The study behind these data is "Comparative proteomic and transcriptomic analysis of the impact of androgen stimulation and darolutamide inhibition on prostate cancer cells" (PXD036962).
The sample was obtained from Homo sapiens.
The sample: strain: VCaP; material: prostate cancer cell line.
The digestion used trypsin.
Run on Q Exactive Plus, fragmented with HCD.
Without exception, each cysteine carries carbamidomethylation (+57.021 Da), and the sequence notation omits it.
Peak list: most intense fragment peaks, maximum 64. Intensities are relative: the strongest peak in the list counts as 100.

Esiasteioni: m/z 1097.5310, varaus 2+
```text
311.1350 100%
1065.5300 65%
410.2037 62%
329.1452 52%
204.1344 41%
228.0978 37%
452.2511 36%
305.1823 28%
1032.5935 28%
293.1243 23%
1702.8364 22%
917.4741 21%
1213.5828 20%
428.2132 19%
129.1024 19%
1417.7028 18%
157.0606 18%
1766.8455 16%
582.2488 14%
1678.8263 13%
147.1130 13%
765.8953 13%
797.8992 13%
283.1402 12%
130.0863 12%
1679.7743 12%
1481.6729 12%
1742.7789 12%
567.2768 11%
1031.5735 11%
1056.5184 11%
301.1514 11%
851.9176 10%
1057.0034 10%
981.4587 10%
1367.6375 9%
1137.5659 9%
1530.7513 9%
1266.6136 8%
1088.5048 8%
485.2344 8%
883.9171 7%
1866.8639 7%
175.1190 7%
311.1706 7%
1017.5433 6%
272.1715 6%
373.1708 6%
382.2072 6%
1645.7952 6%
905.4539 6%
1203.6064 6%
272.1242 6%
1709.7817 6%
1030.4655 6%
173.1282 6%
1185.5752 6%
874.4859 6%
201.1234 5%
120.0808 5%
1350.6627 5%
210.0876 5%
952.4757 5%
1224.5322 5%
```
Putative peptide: (fo)-QATVGDINTERPGM(ox)LDFTGK [probable]
Elemental formula: C92H148N26O34S
Calculated mass: 2193.0372 Da
Cleavages seen: 15 of 19
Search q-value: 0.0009
Protein: Acyl-CoA-binding protein (DBI, P07108)
Residues: 34-53
Species: Homo sapiens
Neutral mass: 2193.047 Da
Fragment matches:
```text
311.1350 100% b3-H2O+
1065.5300 65% precursor-CH4SO++
410.2037 62% b4-H2O+
329.1452 52% b3+
204.1344 41% y2+
228.0978 37% b2+
452.2511 36% y4+
305.1823 28% y3+
1032.5935 28% unknown
293.1243 23% unknown
1702.8364 22% y16-CH4SO+
917.4741 21% y9-CH4SO+
1213.5828 20% b11+
428.2132 19% b4+
129.1024 19% y1-H2O+
1417.7028 18% y13-CH4SO+
157.0606 18% b1+
1766.8455 16% y16+
582.2488 14% b6-H2O+
1678.8263 13% unknown
147.1130 13% y1+
765.8953 13% y14-CH4SO++
797.8992 13% y14++
283.1402 12% unknown
130.0863 12% y1-NH3+
1679.7743 12% unknown
1481.6729 12% unknown
1742.7789 12% b16+
567.2768 11% y5+
1031.5735 11% unknown
1056.5184 11% unknown
301.1514 11% a3+
851.9176 10% y16-CH4SO++
1057.0034 10% unknown
981.4587 10% y9+
1367.6375 9% b13+
1137.5659 9% y10+
1530.7513 9% unknown
1266.6136 8% y11+
1088.5048 8% unknown
485.2344 8% b5+
883.9171 7% y16++
1866.8639 7% unknown
175.1190 7% unknown
311.1706 7% unknown
1017.5433 6% unknown
272.1715 6% unknown
373.1708 6% internal TVGD
382.2072 6% unknown
1645.7952 6% unknown
905.4539 6% unknown
1203.6064 6% unknown
272.1242 6% internal VGD
1709.7817 6% unknown
1030.4655 6% unknown
173.1282 6% internal TV-CO
1185.5752 6% unknown
874.4859 6% unknown
201.1234 5% internal TV
120.0808 5% immonium F
1350.6627 5% unknown
210.0876 5% b2-H2O+
952.4757 5% unknown
1224.5322 5% unknown
```